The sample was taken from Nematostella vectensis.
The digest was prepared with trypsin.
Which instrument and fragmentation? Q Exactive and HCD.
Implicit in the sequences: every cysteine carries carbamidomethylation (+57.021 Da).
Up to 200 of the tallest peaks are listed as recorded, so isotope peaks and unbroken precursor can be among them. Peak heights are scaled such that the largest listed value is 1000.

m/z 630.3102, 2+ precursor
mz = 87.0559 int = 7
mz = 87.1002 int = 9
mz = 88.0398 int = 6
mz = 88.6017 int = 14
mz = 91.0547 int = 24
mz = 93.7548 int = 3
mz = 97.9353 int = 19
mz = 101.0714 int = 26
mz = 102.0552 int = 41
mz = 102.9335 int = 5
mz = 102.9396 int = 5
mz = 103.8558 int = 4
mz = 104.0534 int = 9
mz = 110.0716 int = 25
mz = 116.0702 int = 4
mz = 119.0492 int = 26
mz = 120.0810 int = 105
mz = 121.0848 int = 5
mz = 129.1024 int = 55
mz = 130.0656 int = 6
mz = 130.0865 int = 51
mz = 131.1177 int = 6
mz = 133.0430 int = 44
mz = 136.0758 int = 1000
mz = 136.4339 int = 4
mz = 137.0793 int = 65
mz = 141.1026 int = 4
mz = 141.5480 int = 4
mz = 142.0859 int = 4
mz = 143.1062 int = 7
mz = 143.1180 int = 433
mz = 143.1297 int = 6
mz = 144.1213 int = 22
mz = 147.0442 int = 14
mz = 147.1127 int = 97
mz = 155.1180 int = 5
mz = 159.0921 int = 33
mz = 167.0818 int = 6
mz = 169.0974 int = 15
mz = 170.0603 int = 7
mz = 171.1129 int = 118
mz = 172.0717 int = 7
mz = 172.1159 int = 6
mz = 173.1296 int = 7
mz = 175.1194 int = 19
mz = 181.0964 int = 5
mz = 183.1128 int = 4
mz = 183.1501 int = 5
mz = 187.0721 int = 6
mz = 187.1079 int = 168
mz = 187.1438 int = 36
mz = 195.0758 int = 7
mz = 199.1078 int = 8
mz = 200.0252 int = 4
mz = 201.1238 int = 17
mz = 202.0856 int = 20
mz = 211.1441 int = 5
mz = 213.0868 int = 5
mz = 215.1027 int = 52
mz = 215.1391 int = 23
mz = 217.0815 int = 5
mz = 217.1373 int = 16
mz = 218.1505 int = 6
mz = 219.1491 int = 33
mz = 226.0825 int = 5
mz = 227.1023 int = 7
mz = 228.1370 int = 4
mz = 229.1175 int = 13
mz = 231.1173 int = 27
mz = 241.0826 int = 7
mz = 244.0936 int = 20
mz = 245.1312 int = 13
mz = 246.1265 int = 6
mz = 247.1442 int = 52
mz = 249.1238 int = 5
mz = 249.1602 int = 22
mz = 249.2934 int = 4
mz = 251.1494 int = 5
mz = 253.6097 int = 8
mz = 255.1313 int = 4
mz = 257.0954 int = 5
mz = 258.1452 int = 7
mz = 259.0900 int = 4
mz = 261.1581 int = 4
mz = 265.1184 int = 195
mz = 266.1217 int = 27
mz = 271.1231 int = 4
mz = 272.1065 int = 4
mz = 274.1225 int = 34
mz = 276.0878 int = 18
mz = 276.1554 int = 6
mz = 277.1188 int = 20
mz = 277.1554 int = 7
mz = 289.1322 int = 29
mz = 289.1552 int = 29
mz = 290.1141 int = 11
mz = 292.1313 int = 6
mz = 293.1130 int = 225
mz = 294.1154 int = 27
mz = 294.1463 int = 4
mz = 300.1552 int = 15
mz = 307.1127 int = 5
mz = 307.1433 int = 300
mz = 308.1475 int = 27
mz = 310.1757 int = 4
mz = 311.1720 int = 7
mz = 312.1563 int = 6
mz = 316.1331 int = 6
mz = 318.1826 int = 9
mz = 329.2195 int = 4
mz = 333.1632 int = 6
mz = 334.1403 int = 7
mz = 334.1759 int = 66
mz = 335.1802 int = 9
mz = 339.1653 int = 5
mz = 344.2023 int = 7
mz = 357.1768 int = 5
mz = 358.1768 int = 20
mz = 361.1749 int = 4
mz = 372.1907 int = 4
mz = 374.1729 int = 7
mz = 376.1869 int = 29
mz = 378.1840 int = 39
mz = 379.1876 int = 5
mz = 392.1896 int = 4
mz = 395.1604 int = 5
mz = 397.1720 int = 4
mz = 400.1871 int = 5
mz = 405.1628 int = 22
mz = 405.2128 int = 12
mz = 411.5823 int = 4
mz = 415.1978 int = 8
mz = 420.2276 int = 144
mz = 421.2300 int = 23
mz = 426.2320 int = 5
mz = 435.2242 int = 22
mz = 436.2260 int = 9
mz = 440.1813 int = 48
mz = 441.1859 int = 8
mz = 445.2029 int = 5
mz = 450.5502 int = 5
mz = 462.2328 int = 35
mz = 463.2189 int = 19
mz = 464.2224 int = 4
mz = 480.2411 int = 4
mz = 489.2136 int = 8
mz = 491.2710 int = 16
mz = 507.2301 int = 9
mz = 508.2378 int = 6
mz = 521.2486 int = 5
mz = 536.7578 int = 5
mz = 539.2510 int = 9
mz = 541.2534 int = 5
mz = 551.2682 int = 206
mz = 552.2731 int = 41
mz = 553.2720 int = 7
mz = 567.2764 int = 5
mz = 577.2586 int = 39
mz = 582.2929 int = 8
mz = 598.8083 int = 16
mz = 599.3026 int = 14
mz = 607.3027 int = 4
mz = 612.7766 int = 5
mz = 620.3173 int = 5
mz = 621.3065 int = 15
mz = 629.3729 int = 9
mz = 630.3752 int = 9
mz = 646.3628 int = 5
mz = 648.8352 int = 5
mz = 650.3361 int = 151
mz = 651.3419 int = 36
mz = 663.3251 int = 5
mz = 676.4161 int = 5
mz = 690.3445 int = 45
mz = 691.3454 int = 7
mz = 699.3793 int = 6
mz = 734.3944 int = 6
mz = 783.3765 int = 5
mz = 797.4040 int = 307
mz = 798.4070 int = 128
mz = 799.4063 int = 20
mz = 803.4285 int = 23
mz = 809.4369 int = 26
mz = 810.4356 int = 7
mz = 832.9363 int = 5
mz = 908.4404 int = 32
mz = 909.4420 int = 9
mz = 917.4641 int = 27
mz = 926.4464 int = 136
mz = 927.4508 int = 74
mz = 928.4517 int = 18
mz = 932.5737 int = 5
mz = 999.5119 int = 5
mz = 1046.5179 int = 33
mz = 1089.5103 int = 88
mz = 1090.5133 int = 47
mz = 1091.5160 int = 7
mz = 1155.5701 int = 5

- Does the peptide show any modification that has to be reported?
  No modification to report.

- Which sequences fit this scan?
  #1 GLYEFVMLCK (confidence 0.99)

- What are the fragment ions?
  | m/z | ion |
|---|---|
| 102.0552 | immonium E |
| 104.0534 | immonium M |
| 120.0810 | immonium F |
| 121.0848 | immonium F 13C |
| 129.1024 | y1-H2O |
| 130.0865 | y1-NH3 |
| 133.0430 | immonium C(cam) |
| 136.0758 | immonium Y |
| 137.0793 | immonium Y 13C |
| 143.1180 | a2 |
| 144.1213 | a2 13C |
| 147.1127 | y1 |
| 171.1129 | b2 |
| 172.1159 | b2 13C |
| 217.1373 | int(ML-CO) |
| 219.1491 | int(FV-CO) |
| 231.1173 | int(VM) |
| 245.1312 | int(ML) |
| 246.1265 | int(LC-CO) |
| 247.1442 | int(FV) |
| 249.1238 | int(EF-CO) |
| 249.1602 | int(LY-CO) |
| 265.1184 | int(YE-CO) |
| 266.1217 | int(YE-CO) 13C |
| 274.1225 | int(LC) |
| 277.1188 | int(EF) |
| 277.1554 | int(LY) |
| 289.1322 | y2-H2O |
| 290.1141 | y2-NH3 |
| 293.1130 | int(YE) |
| 294.1154 | int(YE) 13C |
| 307.1433 | y2 |
| 308.1475 | y2 13C |
| 334.1759 | b3 |
| 335.1802 | b3 13C |
| 344.2023 | int(VML) |
| 358.1768 | int(EFV-H2O) |
| 376.1869 | int(EFV) |
| 378.1840 | int(FVM) |
| 379.1876 | int(FVM) 13C |
| 405.1628 | int(MLC) |
| 420.2276 | y3 |
| 421.2300 | y3 13C |
| 435.2242 | a4 |
| 436.2260 | a4 13C |
| 440.1813 | int(YEF) |
| 441.1859 | int(YEF) 13C |
| 463.2189 | b4 |
| 464.2224 | b4 13C |
| 491.2710 | int(FVML) |
| 507.2301 | int(EFVM) |
| 508.2378 | int(EFVM) 13C |
| 539.2510 | int(YEFV) |
| 551.2682 | y4 |
| 552.2731 | y4 13C |
| 553.2720 | y4 13C2 |
| 621.3065 | precursor-H2O^2+ |
| 650.3361 | y5 |
| 651.3419 | y5 13C |
| 797.4040 | y6 |
| 798.4070 | y6 13C |
| 799.4063 | y6 13C2 |
| 908.4404 | y7-H2O |
| 909.4420 | y7-H2O 13C |
| 926.4464 | y7 |
| 927.4508 | y7 13C |
| 928.4517 | y7 13C2 |
| 1089.5103 | y8 |
| 1090.5133 | y8 13C |
| 1091.5160 | y8 13C2 |

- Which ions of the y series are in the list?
  y1, y2, y3, y4, y5, y6, y7 and y8.

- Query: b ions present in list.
  b2, b3 and b4.